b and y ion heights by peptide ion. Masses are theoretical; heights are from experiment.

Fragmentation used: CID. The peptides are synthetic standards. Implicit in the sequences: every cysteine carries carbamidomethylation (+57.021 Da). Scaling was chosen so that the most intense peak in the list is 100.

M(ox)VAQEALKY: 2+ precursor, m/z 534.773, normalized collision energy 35
```
182.0812 28% "y(1)"
247.1111 19% "b(2)"
310.1761 52% "y(2)"
312.1736 1% "y(5)^2+"
318.1482 15% "b(3)"
376.2029 1% "y(6)^2+"
411.7214 1% "y(7)^2+"
423.2602 10% "y(3)"
444.2364 39% "b(8)^2+"
446.2068 7% "b(4)"
461.2556 1% "y(8)^2+"
494.2973 16% "y(4)"
575.2494 7% "b(5)"
623.3399 11% "y(5)"
646.2865 13% "b(6)"
751.3985 19% "y(6)"
759.3705 100% "b(7)"
822.4356 64% "y(7)"
887.4655 52% "b(8)"
921.5040 3% "y(8)"
```

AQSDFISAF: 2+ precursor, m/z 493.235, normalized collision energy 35
```
166.0863 27% "y(1)"
200.1030 1% "b(2)"
237.1234 3% "y(2)"
287.1350 1% "b(3)"
324.1554 52% "y(3)"
402.1619 13% "b(4)"
437.2395 11% "y(4)"
549.2303 8% "b(5)"
584.3079 5% "y(5)"
662.3144 100% "b(6)"
699.3348 1% "y(6)"
749.3464 5% "b(7)"
786.3668 1% "y(7)"
820.3835 28% "b(8)"
```

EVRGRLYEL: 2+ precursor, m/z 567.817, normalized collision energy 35
```
221.6241 1% "b(4)^2+"
229.1183 1% "b(2)"
261.1445 1% "y(2)"
299.6746 5% "b(5)^2+"
347.2001 1% "y(5)^2+"
356.2166 1% "b(6)^2+"
385.2194 2% "b(3)"
424.2078 1% "y(3)"
437.7483 7% "b(7)^2+"
442.2408 1% "b(4)"
453.7614 1% "y(7)^2+"
502.2696 28% "b(8)^2+"
503.2956 100% "y(8)^2+"
537.2919 2% "y(4)"
598.3420 1% "b(5)"
693.3930 1% "y(5)"
711.4260 1% "b(6)"
750.4145 4% "y(6)"
874.4894 1% "b(7)"
1003.5320 1% "b(8)"
1005.5840 1% "y(8)"
```

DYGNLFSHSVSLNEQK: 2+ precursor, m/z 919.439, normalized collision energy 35
```
275.1714 3% "y(2)"
279.0975 1% "b(2)"
336.1190 1% "b(3)"
404.2140 4% "y(3)"
450.1619 6% "b(4)"
467.7063 1% "b(8)^2+"
511.2223 1% "b(9)^2+"
518.2569 19% "y(4)"
521.2698 1% "y(9)^2+"
560.7565 1% "b(10)^2+"
563.2460 14% "b(5)"
564.7858 1% "y(10)^2+"
604.2725 1% "b(11)^2+"
631.3409 10% "y(5)"
638.3200 3% "y(11)^2+"
694.8621 6% "y(12)^2+"
710.3144 8% "b(6)"
717.8361 2% "b(13)^2+"
718.3730 46% "y(6)"
751.8835 11% "y(13)^2+"
780.3943 30% "y(14)^2+"
782.3574 4% "b(14)^2+"
797.3464 3% "b(7)"
817.4414 17% "y(7)"
861.9259 100% "y(15)^2+"
904.4734 41% "y(8)"
934.4053 13% "b(8)"
1021.4374 15% "b(9)"
1041.5323 33% "y(9)"
1120.5059 27% "b(10)"
1128.5643 67% "y(10)"
1207.5378 12% "b(11)"
1275.6328 56% "y(11)"
1320.6219 14% "b(12)"
1388.7168 8% "y(12)"
1434.6648 11% "b(13)"
1559.7812 1% "y(14)"
1563.7074 29% "b(14)"
1691.7660 7% "b(15)"
```

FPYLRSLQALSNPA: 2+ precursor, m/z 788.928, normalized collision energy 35
```
245.1284 1% "b(2)"
301.1506 9% "y(3)"
388.1827 12% "y(4)"
408.1918 2% "b(3)"
439.2502 1% "b(7)^2+"
501.2667 10% "y(5)"
503.2794 4% "b(8)^2+"
521.2758 5% "b(4)"
538.7980 6% "b(9)^2+"
572.3038 18% "y(6)"
585.3355 6% "y(11)^2+"
595.3400 9% "b(10)^2+"
638.8561 22% "b(11)^2+"
666.8671 5% "y(12)^2+"
677.3770 16% "b(5)"
695.8775 76% "b(12)^2+"
700.3624 27% "y(7)"
715.3936 12% "y(13)^2+"
744.4039 58% "b(13)^2+"
764.4090 9% "b(6)"
813.4465 1% "y(8)"
877.4930 17% "b(7)"
900.4785 3% "y(9)"
1005.5516 33% "b(8)"
1056.5796 6% "y(10)"
1076.5887 27% "b(9)"
1169.6637 7% "y(11)"
1189.6729 82% "b(10)"
1276.7048 28% "b(11)"
1332.7271 4% "y(12)"
1390.7478 100% "b(12)"
1429.7798 1% "y(13)"
```

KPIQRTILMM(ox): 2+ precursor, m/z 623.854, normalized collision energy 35
```
226.1550 6% "b(2)"
297.0937 23% "y(2)"
312.2030 1% "b(5)^2+"
339.2391 4% "b(3)"
410.1778 15% "y(3)"
419.2689 6% "b(7)^2+"
454.7383 2% "y(7)^2+"
467.2976 7% "b(4)"
475.8109 23% "b(8)^2+"
511.2803 4% "y(8)^2+"
523.2618 8% "y(4)"
541.3312 100% "b(9)^2+"
559.8066 53% "y(9)^2+"
624.3095 1% "y(5)"
724.4464 4% "b(6)"
780.4106 7% "y(6)"
837.5305 21% "b(7)"
908.4692 22% "y(7)"
950.6146 26% "b(8)"
1021.5533 20% "y(8)"
1081.6550 17% "b(9)"
1118.6061 36% "y(9)"
```

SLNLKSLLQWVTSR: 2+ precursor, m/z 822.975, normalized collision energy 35
```
262.1510 1% "y(2)"
315.1663 12% "b(3)"
363.1987 8% "y(3)"
428.2504 9% "b(4)"
435.2764 1% "b(8)^2+"
445.2481 1% "y(7)^2+"
462.2671 9% "y(4)"
499.3057 2% "b(9)^2+"
501.7902 1% "y(8)^2+"
545.3062 1% "y(9)^2+"
556.3453 3% "b(5)"
592.3453 1% "b(10)^2+"
609.3537 9% "y(10)^2+"
643.3774 9% "b(6)"
648.3464 21% "y(5)"
665.8957 6% "y(11)^2+"
692.4034 2% "b(12)^2+"
722.9172 21% "y(12)^2+"
756.4614 8% "b(7)"
776.4050 26% "y(6)"
779.4592 4% "y(13)^2+"
869.5455 8% "b(8)"
889.4890 32% "y(7)"
997.6041 7% "b(9)"
1002.5731 29% "y(8)"
1089.6051 100% "y(9)"
1183.6833 5% "b(10)"
1217.7001 27% "y(10)"
1282.7518 10% "b(11)"
1330.7842 4% "y(11)"
1383.7994 3% "b(12)"
1444.8270 2% "y(12)"
1470.8315 3% "b(13)"
```

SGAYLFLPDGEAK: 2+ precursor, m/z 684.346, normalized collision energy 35
```
216.0979 2% "b(3)"
218.1499 1% "y(2)"
347.1925 1% "y(3)"
379.1612 11% "b(4)"
404.2140 2% "y(4)"
492.2453 41% "b(5)"
495.2687 1% "y(9)^2+"
519.2409 2% "y(5)"
576.8004 7% "y(10)^2+"
612.3190 3% "y(11)^2+"
616.2937 81% "y(6)"
639.3137 35% "b(6)"
729.3777 57% "y(7)"
752.3978 48% "b(7)"
849.4505 1% "b(8)"
876.4462 100% "y(8)"
964.4775 1% "b(9)"
989.5302 29% "y(9)"
1021.4989 1% "b(10)"
1150.5415 6% "b(11)"
1152.5935 5% "y(10)"
1221.5786 2% "b(12)"
1223.6306 1% "y(11)"
```

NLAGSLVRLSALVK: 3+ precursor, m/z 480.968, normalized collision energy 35
```
147.1128 1% "y(1)"
180.1363 1% "y(3)^2+"
228.1343 9% "b(2)"
246.1812 1% "y(2)"
259.1708 1% "y(5)^2+"
299.1714 3% "b(3)"
356.1928 1% "b(4)"
359.2653 1% "y(3)"
393.7634 1% "y(7)^2+"
406.2429 1% "b(8)^2+"
430.3024 1% "y(4)"
443.2249 3% "b(5)"
443.2976 3% "y(8)^2+"
499.8397 2% "y(9)^2+"
506.3009 1% "b(10)^2+"
517.3344 1% "y(5)"
541.8195 1% "b(11)^2+"
543.3557 1% "y(10)^2+"
556.3090 1% "b(6)"
571.8664 12% "y(11)^2+"
598.3615 1% "b(12)^2+"
607.3850 100% "y(12)^2+"
630.4185 1% "y(6)"
647.8957 1% "b(13)^2+"
655.3774 1% "b(7)"
663.9270 1% "y(13)^2+"
786.5196 1% "y(7)"
811.4785 1% "b(8)"
924.5625 1% "b(9)"
998.6721 1% "y(9)"
1011.5945 1% "b(10)"
1082.6317 1% "b(11)"
```

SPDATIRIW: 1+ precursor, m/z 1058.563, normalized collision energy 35
```
318.1812 1% "y(2)"
371.1561 1% "b(4)"
472.2038 2% "b(5)"
474.2823 1% "y(3)"
585.2878 2% "b(6)"
587.3664 2% "y(4)"
688.4141 3% "y(5)"
741.3890 23% "b(7)"
759.4512 100% "y(6)"
854.4730 19% "b(8)"
874.4781 26% "y(7)"
971.5309 1% "y(8)"
```

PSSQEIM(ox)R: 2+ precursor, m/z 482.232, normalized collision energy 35
```
175.1190 11% "y(1)"
185.0921 22% "b(2)"
272.1241 6% "b(3)"
282.6441 1% "y(4)^2+"
322.1544 14% "y(2)"
346.6734 1% "y(5)^2+"
390.1895 8% "y(6)^2+"
400.1827 10% "b(4)"
433.7055 8% "y(7)^2+"
435.2384 33% "y(3)"
529.2253 16% "b(5)"
564.2810 40% "y(4)"
642.3093 9% "b(6)"
692.3396 23% "y(5)"
779.3716 100% "y(6)"
789.3447 16% "b(7)"
866.4036 51% "y(7)"
```

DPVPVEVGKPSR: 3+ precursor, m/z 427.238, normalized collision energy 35
```
175.1190 1% "y(1)"
180.1055 1% "y(3)^2+"
213.0870 18% "b(2)"
244.1530 1% "y(4)^2+"
272.6637 1% "y(5)^2+"
312.1554 100% "b(3)"
322.1979 6% "y(6)^2+"
359.2037 4% "y(3)"
386.7192 4% "y(7)^2+"
409.2082 2% "b(4)"
436.2534 7% "y(8)^2+"
487.2987 1% "y(4)"
509.7820 1% "b(10)^2+"
534.3140 65% "y(10)^2+"
544.3202 2% "y(5)"
582.8404 3% "y(11)^2+"
637.3192 1% "b(6)"
643.3886 2% "y(6)"
736.3876 1% "b(7)"
772.4312 1% "y(7)"
793.4091 1% "b(8)"
871.4996 1% "y(8)"
```